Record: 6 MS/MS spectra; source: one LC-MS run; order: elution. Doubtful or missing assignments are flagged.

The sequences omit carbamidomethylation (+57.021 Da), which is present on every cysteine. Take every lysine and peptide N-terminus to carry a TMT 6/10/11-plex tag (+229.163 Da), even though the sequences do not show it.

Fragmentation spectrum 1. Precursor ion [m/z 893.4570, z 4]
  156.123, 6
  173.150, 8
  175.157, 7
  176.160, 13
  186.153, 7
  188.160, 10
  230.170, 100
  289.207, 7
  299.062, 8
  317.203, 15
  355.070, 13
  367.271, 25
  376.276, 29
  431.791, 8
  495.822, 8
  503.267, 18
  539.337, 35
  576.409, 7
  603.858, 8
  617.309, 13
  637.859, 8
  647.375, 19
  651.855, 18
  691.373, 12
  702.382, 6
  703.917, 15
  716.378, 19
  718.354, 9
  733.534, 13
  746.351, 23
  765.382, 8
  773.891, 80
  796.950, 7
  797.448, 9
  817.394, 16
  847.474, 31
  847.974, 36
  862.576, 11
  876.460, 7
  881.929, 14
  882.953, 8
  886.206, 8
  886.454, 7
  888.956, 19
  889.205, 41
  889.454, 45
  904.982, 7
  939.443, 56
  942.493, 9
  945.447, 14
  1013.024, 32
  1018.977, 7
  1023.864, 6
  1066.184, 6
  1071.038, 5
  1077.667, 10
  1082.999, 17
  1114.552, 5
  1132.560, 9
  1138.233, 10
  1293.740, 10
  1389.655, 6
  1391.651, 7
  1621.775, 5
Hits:
1. SGENEAQKEDSEDTGELSESQEKK [0.99]
Formula: C136[13C]16H248N34[15N]4O59
Protein's organism: Mus musculus
Peaks accounted for:
  156.123, 6 = ?
  173.150, 8 = ?
  175.157, 7 = ?
  176.160, 13 = ?
  186.153, 7 = ?
  188.160, 10 = ?
  230.170, 100 = cleaved tag
  289.207, 7 = a1+
  299.062, 8 = ?
  317.203, 15 = b1+
  355.070, 13 = ?
  367.271, 25 = y2++
  376.276, 29 = y1+
  431.791, 8 = y3++
  495.822, 8 = y4++
  503.267, 18 = b3+
  539.337, 35 = y5++
  576.409, 7 = ?
  603.858, 8 = y6++
  617.309, 13 = b4+
  637.859, 8 = ?
  647.375, 19 = y7++
  651.855, 18 = b8++
  691.373, 12 = ?
  702.382, 6 = ?
  703.917, 15 = y8++
  716.378, 19 = b9++
  718.354, 9 = a5+
  733.534, 13 = y2+
  746.351, 23 = b5+
  765.382, 8 = b10-NH3++
  773.891, 80 = b10++
  796.950, 7 = y10++
  797.448, 9 = y10++ isotope
  817.394, 16 = b6+
  847.474, 31 = y11++
  847.974, 36 = y11++ isotope
  862.576, 11 = y3+
  876.460, 7 = ?
  881.929, 14 = b12++
  882.953, 8 = ?
  886.206, 8 = ?
  886.454, 7 = ?
  888.956, 19 = p-H2O++++
  889.205, 41 = p-NH3++++
  889.454, 45 = p-NH3++++ isotope
  904.982, 7 = y12++
  939.443, 56 = b13++
  942.493, 9 = y19+++
  945.447, 14 = b7+
  1013.024, 32 = y14++
  1018.977, 7 = ?
  1023.864, 6 = ?
  1066.184, 6 = ?
  1071.038, 5 = ?
  1077.667, 10 = y5+
  1082.999, 17 = b16++
  1114.552, 5 = ?
  1132.560, 9 = ?
  1138.233, 10 = ?
  1293.740, 10 = y7+
  1389.655, 6 = ?
  1391.651, 7 = ?
  1621.775, 5 = ?

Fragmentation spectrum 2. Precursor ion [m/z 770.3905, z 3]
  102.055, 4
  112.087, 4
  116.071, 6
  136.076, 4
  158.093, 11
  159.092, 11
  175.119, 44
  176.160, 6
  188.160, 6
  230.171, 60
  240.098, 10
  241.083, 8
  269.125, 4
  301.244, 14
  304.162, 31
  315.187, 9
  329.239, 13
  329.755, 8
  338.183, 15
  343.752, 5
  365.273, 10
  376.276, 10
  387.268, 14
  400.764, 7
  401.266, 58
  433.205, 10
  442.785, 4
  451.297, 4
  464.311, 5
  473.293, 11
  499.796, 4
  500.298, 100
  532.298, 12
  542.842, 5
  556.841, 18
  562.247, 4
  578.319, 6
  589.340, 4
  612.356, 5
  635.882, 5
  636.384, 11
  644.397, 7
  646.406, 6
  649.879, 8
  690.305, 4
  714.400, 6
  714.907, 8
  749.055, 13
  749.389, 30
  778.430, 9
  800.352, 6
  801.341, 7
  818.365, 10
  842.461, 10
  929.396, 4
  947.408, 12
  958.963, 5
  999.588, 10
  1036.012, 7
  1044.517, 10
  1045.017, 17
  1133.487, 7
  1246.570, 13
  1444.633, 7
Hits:
1. VKDM[+15.9949]DLWEQQEEER [0.99]
Formula: C93[13C]8H159N23[15N]2O34S
Protein's organism: Mus musculus
Peaks accounted for:
  102.055, 4 = imm(E)
  112.087, 4 = imm(R-NH3)
  116.071, 6 = ?
  136.076, 4 = ?
  158.093, 11 = y1-NH3+
  159.092, 11 = imm(W)
  175.119, 44 = y1+
  176.160, 6 = ?
  188.160, 6 = ?
  230.171, 60 = cleaved tag
  240.098, 10 = ?
  241.083, 8 = ?
  269.125, 4 = ?
  301.244, 14 = a1+
  304.162, 31 = y2+
  315.187, 9 = ?
  329.239, 13 = b1+
  329.755, 8 = ?
  338.183, 15 = ?
  343.752, 5 = b2++
  365.273, 10 = ?
  376.276, 10 = ?
  387.268, 14 = ?
  400.764, 7 = ?
  401.266, 58 = b3++
  433.205, 10 = y3+
  442.785, 4 = ?
  451.297, 4 = ?
  464.311, 5 = ?
  473.293, 11 = ?
  499.796, 4 = ?
  500.298, 100 = ?
  532.298, 12 = b5++
  542.842, 5 = ?
  556.841, 18 = ?
  562.247, 4 = y4+
  578.319, 6 = ?
  589.340, 4 = ?
  612.356, 5 = ?
  635.882, 5 = ?
  636.384, 11 = ?
  644.397, 7 = ?
  646.406, 6 = ?
  649.879, 8 = ?
  690.305, 4 = y5+
  714.400, 6 = ?
  714.907, 8 = ?
  749.055, 13 = p-CH4SO+++
  749.389, 30 = p-CH4SO+++ isotope
  778.430, 9 = ?
  800.352, 6 = y6-H2O+
  801.341, 7 = y6-NH3+
  818.365, 10 = y6+
  842.461, 10 = ?
  929.396, 4 = y7-H2O+
  947.408, 12 = y7+
  958.963, 5 = ?
  999.588, 10 = b5-CH4SO+
  1036.012, 7 = ?
  1044.517, 10 = ?
  1045.017, 17 = ?
  1133.487, 7 = y8+
  1246.570, 13 = y9+
  1444.633, 7 = y11-CH4SO+

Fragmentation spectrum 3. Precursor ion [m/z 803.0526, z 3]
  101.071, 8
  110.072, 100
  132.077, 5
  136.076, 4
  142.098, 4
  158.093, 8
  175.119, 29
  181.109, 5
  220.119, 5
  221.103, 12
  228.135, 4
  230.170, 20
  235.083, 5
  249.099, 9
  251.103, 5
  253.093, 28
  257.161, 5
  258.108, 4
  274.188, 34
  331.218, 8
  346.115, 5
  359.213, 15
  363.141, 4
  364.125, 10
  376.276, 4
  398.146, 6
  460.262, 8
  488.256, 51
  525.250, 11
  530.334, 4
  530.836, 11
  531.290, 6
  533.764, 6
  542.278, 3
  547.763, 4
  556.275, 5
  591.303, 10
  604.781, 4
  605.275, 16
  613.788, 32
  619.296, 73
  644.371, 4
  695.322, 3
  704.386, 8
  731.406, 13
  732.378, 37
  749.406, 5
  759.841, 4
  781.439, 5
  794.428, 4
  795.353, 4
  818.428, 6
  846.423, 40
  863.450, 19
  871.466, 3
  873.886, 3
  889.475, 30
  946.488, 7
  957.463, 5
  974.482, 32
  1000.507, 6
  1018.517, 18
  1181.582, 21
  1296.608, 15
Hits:
1. EEMLNQHDYESASLQEVR [0.99]
Formula: C98[13C]4H160N27[15N]O37S
Protein's organism: Mus musculus
Peaks accounted for:
  101.071, 8 = imm(Q)
  110.072, 100 = imm(H)
  132.077, 5 = ?
  136.076, 4 = imm(Y)
  142.098, 4 = ?
  158.093, 8 = y1-NH3+
  175.119, 29 = y1+
  181.109, 5 = ?
  220.119, 5 = ?
  221.103, 12 = ?
  228.135, 4 = int(LN)
  230.170, 20 = cleaved tag
  235.083, 5 = ?
  249.099, 9 = ?
  251.103, 5 = ?
  253.093, 28 = int(HD)
  257.161, 5 = y2-NH3+
  258.108, 4 = int(QE)
  274.188, 34 = y2+
  331.218, 8 = a1+
  346.115, 5 = ?
  359.213, 15 = b1+
  363.141, 4 = ?
  364.125, 10 = ?
  376.276, 4 = ?
  398.146, 6 = ?
  460.262, 8 = a2+
  488.256, 51 = b2+
  525.250, 11 = ?
  530.334, 4 = ?
  530.836, 11 = ?
  531.290, 6 = y4+
  533.764, 6 = ?
  542.278, 3 = ?
  547.763, 4 = b7-NH3++
  556.275, 5 = b7++
  591.303, 10 = ?
  604.781, 4 = b8-H2O++
  605.275, 16 = b8-NH3++
  613.788, 32 = b8++
  619.296, 73 = b3+
  644.371, 4 = y5+
  695.322, 3 = b9++
  704.386, 8 = a4+
  731.406, 13 = y6+
  732.378, 37 = b4+
  749.406, 5 = ?
  759.841, 4 = b10++
  781.439, 5 = ?
  794.428, 4 = ?
  795.353, 4 = ?
  818.428, 6 = a5+
  846.423, 40 = b5+
  863.450, 19 = ?
  871.466, 3 = y8-H2O+
  873.886, 3 = b13-NH3++
  889.475, 30 = y8+
  946.488, 7 = a6+
  957.463, 5 = b6-NH3+
  974.482, 32 = b6+
  1000.507, 6 = y9-H2O+
  1018.517, 18 = y9+
  1181.582, 21 = y10+
  1296.608, 15 = y11+

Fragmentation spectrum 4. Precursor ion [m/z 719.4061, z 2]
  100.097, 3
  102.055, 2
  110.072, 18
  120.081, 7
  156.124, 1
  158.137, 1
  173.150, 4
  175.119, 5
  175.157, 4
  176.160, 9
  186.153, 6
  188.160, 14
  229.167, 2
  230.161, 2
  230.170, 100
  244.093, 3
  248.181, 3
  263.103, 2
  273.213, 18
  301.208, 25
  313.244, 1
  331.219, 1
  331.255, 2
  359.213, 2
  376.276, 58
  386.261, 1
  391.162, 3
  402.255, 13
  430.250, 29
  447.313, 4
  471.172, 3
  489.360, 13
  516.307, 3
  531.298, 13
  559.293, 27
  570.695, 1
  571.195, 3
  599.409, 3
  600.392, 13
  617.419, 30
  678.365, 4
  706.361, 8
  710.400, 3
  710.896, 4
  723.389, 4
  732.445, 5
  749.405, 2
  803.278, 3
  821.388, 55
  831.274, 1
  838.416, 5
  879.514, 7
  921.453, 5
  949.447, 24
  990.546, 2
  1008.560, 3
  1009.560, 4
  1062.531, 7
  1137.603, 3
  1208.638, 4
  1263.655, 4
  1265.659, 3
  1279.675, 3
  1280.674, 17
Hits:
1. AEEFDQIK [0.99]
Formula: C59[13C]8H106N12[15N]2O20
Protein's organism: Mus musculus
Peaks accounted for:
  100.097, 3 = ?
  102.055, 2 = imm(E)
  110.072, 18 = ?
  120.081, 7 = imm(F)
  156.124, 1 = ?
  158.137, 1 = ?
  173.150, 4 = ?
  175.119, 5 = ?
  175.157, 4 = ?
  176.160, 9 = ?
  186.153, 6 = ?
  188.160, 14 = ?
  229.167, 2 = ?
  230.161, 2 = ?
  230.170, 100 = cleaved tag
  244.093, 3 = int(DQ)
  248.181, 3 = ?
  263.103, 2 = int(FD)
  273.213, 18 = a1+
  301.208, 25 = b1+
  313.244, 1 = ?
  331.219, 1 = ?
  331.255, 2 = ?
  359.213, 2 = ?
  376.276, 58 = y1+
  386.261, 1 = ?
  391.162, 3 = int(FDQ)
  402.255, 13 = a2+
  430.250, 29 = b2+
  447.313, 4 = ?
  471.172, 3 = ?
  489.360, 13 = y2+
  516.307, 3 = ?
  531.298, 13 = a3+
  559.293, 27 = b3+
  570.695, 1 = ?
  571.195, 3 = ?
  599.409, 3 = y3-H2O+
  600.392, 13 = y3-NH3+
  617.419, 30 = y3+
  678.365, 4 = a4+
  706.361, 8 = b4+
  710.400, 3 = p-H2O++
  710.896, 4 = p-NH3++
  723.389, 4 = ?
  732.445, 5 = y4+
  749.405, 2 = ?
  803.278, 3 = ?
  821.388, 55 = b5+
  831.274, 1 = ?
  838.416, 5 = ?
  879.514, 7 = y5+
  921.453, 5 = a6+
  949.447, 24 = b6+
  990.546, 2 = y6-H2O+
  1008.560, 3 = y6+
  1009.560, 4 = y6+ isotope
  1062.531, 7 = b7+
  1137.603, 3 = y7+
  1208.638, 4 = ?
  1263.655, 4 = ?
  1265.659, 3 = ?
  1279.675, 3 = ?
  1280.674, 17 = ?

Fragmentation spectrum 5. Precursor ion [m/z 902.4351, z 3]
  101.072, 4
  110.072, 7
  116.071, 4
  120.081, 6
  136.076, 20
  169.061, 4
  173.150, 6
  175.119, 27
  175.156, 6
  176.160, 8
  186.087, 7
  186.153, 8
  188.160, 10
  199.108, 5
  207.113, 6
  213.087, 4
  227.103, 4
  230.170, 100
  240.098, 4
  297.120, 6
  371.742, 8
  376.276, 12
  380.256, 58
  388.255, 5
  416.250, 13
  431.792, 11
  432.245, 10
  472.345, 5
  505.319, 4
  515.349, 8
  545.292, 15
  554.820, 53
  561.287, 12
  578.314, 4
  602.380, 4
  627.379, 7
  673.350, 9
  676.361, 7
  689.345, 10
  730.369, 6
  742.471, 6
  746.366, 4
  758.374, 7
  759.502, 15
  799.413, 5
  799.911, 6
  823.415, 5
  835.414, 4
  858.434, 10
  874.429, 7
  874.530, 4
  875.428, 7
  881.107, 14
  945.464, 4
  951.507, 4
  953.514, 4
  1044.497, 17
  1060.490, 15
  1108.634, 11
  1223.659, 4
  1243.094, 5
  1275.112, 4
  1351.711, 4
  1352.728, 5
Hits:
1. WEQGQADYM[+15.9949]GADSFDNIKR [0.80]
2. W[+15.9949]EQGQADYMGADSFDNIKR [0.05]
The doubt is over which residue is modified.
Protein's organism: Mus musculus
Peaks accounted for (top candidate):
  101.072, 4 = imm(Q)
  110.072, 7 = ?
  116.071, 4 = ?
  120.081, 6 = imm(F)
  136.076, 20 = imm(Y)
  169.061, 4 = ?
  173.150, 6 = ?
  175.119, 27 = y1+
  175.156, 6 = ?
  176.160, 8 = ?
  186.087, 7 = int(QG)
  186.153, 8 = ?
  188.160, 10 = ?
  199.108, 5 = ?
  207.113, 6 = ?
  213.087, 4 = ?
  227.103, 4 = ?
  230.170, 100 = cleaved tag
  240.098, 4 = ?
  297.120, 6 = ?
  371.742, 8 = y4-NH3++
  376.276, 12 = ?
  380.256, 58 = y4++
  388.255, 5 = a1+
  416.250, 13 = b1+
  431.792, 11 = ?
  432.245, 10 = ?
  472.345, 5 = ?
  505.319, 4 = ?
  515.349, 8 = y2-NH3+
  545.292, 15 = b2+
  554.820, 53 = y7++
  561.287, 12 = ?
  578.314, 4 = ?
  602.380, 4 = ?
  627.379, 7 = ?
  673.350, 9 = b3+
  676.361, 7 = y10++
  689.345, 10 = ?
  730.369, 6 = b4+
  742.471, 6 = y4-NH3+
  746.366, 4 = ?
  758.374, 7 = ?
  759.502, 15 = y4+
  799.413, 5 = ?
  799.911, 6 = ?
  823.415, 5 = ?
  835.414, 4 = ?
  858.434, 10 = b5+
  874.429, 7 = ?
  874.530, 4 = y5+
  875.428, 7 = ?
  881.107, 14 = p-CH4SO+++
  945.464, 4 = ?
  951.507, 4 = ?
  953.514, 4 = ?
  1044.497, 17 = b7+
  1060.490, 15 = ?
  1108.634, 11 = y7+
  1223.659, 4 = y8+
  1243.094, 5 = ?
  1275.112, 4 = ?
  1351.711, 4 = y10+
  1352.728, 5 = ?

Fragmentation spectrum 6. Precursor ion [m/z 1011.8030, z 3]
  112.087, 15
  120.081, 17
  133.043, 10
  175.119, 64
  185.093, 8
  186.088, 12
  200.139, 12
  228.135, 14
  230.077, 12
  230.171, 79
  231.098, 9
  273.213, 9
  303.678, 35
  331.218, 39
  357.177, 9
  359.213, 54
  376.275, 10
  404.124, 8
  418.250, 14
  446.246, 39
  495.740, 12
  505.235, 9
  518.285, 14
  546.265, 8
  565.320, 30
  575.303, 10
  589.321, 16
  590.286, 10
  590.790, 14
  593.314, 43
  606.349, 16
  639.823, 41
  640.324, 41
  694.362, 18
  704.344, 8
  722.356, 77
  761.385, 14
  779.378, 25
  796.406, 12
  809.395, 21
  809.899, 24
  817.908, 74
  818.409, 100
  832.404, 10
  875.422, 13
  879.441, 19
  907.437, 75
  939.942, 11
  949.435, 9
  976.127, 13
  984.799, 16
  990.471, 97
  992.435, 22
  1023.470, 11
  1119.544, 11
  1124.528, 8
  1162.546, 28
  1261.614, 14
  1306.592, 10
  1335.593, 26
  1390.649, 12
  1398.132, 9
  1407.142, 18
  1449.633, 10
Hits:
1. ESFEGQM[+15.9949]TEDNIEVGICNEAGFRR [0.99]
Formula: C123[13C]4H198N35[15N]O46S2
Protein's organism: Mus musculus
Peaks accounted for:
  112.087, 15 = imm(R-NH3)
  120.081, 17 = imm(F)
  133.043, 10 = imm(C(cam))
  175.119, 64 = y1+
  185.093, 8 = ?
  186.088, 12 = int(GQ)
  200.139, 12 = int(NI-CO)
  228.135, 14 = int(NI)
  230.077, 12 = int(DN)
  230.171, 79 = cleaved tag
  231.098, 9 = int(TE)
  273.213, 9 = ?
  303.678, 35 = y5++
  331.218, 39 = y2+
  357.177, 9 = int(NIE)
  359.213, 54 = b1+
  376.275, 10 = ?
  404.124, 8 = int(CNE)
  418.250, 14 = a2+
  446.246, 39 = b2+
  495.740, 12 = ?
  505.235, 9 = y8++
  518.285, 14 = y4-NH3+
  546.265, 8 = ?
  565.320, 30 = a3+
  575.303, 10 = b3-H2O+
  589.321, 16 = y5-NH3+
  590.286, 10 = y10++
  590.790, 14 = y10++ isotope
  593.314, 43 = b3+
  606.349, 16 = y5+
  639.823, 41 = y11++
  640.324, 41 = y11++ isotope
  694.362, 18 = a4+
  704.344, 8 = y12++
  722.356, 77 = b4+
  761.385, 14 = ?
  779.378, 25 = b5+
  796.406, 12 = ?
  809.395, 21 = y14-NH3++
  809.899, 24 = y14-NH3++ isotope
  817.908, 74 = y14++
  818.409, 100 = y14++ isotope
  832.404, 10 = y7-NH3+
  875.422, 13 = y15++
  879.441, 19 = a6+
  907.437, 75 = b6+
  939.942, 11 = y16++
  949.435, 9 = ?
  976.127, 13 = ?
  984.799, 16 = ?
  990.471, 97 = y17++
  992.435, 22 = y8-NH3+
  1023.470, 11 = ?
  1119.544, 11 = ?
  1124.528, 8 = ?
  1162.546, 28 = y10-NH3+
  1261.614, 14 = y11-NH3+
  1306.592, 10 = ?
  1335.593, 26 = b10-CH4SO+
  1390.649, 12 = y12-NH3+
  1398.132, 9 = ?
  1407.142, 18 = ?
  1449.633, 10 = b11-CH4SO+

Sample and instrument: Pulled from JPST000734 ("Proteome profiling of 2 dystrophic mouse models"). The biological source of the sample is Mus musculus. The sample: strain: C57BL/6 background; material: tibialis anterior muscle; health: mixed: healthy and Duchenne muscular dystrophy models; multiplexed genotypes: wild type, mdx, mdx52 (3 mice each); fraction: IEF fraction 27. enzyme=trypsin. Instrument: Q Exactive (fragmentation by HCD).